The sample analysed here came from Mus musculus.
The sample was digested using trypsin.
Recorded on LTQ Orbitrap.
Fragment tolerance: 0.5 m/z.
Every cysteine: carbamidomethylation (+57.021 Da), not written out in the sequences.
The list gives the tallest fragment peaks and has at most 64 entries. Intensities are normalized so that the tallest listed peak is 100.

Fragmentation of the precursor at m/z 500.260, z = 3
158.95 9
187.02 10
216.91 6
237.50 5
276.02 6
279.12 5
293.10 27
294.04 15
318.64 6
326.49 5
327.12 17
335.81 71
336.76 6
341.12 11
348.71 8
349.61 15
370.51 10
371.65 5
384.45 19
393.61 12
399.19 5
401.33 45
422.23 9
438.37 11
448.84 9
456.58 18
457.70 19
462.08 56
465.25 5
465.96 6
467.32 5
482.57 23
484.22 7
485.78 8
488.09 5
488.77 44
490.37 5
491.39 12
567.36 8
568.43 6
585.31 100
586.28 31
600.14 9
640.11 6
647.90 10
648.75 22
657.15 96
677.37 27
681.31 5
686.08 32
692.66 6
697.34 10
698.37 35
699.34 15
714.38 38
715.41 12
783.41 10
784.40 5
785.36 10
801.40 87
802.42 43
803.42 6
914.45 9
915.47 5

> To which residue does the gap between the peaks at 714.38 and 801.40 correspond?
A gap of 87.02 fits serine (S), residue mass 87.03.

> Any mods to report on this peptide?
None.

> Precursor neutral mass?
Subtract 1.00728 from the m/z and multiply the result by 3: 1497.758 Da.

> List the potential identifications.
#1 DANRQISEYKFK [almost certain]

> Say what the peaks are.
422.23 y3 +KFK | 714.38 y5 +EY | 801.40 y6 +S | 401.33 y6(2+) | 600.14 y9(2+) +RQI | 657.15 y10(2+) +N | 438.37 y10(3+) | 692.66 y11(2+) +A | 462.08 y11(3+) | 187.02 b2 +DA | 698.37 b6 | 349.61 b6(2+) | 785.36 b7 +S | 697.34 y5-NH3 | 783.41 y6-H2O | 647.90 y10-H2O(2+) | 681.31 b6-NH3 | 293.10 b5(2+) or y4(2+) | 448.84 b8-H2O(2+) or y7-H2O(2+) | 457.70 b8(2+) or y7(2+) | 567.36 y4-H2O or b5-H2O | 585.31 y4 or b5 | 914.45 b8 or y7 | 699.34 b6 iso1 | 715.41 y5 iso1 | 802.42 y6 iso1

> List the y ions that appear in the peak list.
y3, y5, y6, y9, y10 and y11.